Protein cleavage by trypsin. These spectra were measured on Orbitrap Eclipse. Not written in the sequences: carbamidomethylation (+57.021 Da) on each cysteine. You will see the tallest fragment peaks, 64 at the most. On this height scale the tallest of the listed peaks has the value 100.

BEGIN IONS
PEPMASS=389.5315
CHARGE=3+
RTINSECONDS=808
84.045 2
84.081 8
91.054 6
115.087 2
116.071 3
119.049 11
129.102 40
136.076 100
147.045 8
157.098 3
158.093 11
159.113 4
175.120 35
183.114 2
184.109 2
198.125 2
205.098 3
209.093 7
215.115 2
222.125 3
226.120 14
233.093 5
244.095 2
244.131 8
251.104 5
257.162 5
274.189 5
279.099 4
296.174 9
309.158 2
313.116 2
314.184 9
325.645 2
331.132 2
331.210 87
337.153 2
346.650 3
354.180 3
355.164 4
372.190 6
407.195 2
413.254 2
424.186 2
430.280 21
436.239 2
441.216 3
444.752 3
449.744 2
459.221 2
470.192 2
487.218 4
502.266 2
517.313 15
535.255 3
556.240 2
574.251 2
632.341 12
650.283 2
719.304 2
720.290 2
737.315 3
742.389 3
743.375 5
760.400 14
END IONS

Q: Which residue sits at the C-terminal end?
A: R, that is, arginine.

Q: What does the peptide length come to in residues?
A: Peptide length = 10 residues.

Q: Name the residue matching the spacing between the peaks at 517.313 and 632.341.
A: Spacing 115.028 -> aspartate (D), residue mass 115.027.

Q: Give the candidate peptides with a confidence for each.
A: YDKQDSVGVR - 99%

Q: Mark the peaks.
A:
175.120	y1
274.189	y2
331.210	y3
430.280	y4
517.313	y5
632.341	y6
760.400	y7
444.752	y8++
502.266	y9++
279.099	b2
407.195	b3
535.255	b4
650.283	b5
325.645	b5++
737.315	b6
158.093	y1-NH3
257.162	y2-NH3
314.184	y3-NH3
413.254	y4-NH3
742.389	y7-H2O
743.375	y7-NH3
372.190	y7-NH3++
436.239	y8-NH3++
719.304	b6-H2O
720.290	b6-NH3
251.104	a2
129.102	VG-CO internal
157.098	VG internal
244.095	QD internal
244.131	DK internal
459.221	KQDS internal
487.218	DKQD internal
84.045	imm. Q-NH3
84.081	imm. K-NH3
136.076	imm. Y

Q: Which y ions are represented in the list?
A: y1, y2, y3, y4, y5, y6, y7, y8 and y9.

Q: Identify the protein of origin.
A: Outer envelope pore protein 21, chloroplastic (OEP21, Q9SM57, Pisum sativum), residues 67 to 76.

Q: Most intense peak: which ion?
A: Ion: imm. Y. m/z: 136.076. Corresponds to the immonium ion of tyrosine.

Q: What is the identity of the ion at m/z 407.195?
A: m/z 407.195: b3, the first 3 residues (YDK), charge 1+.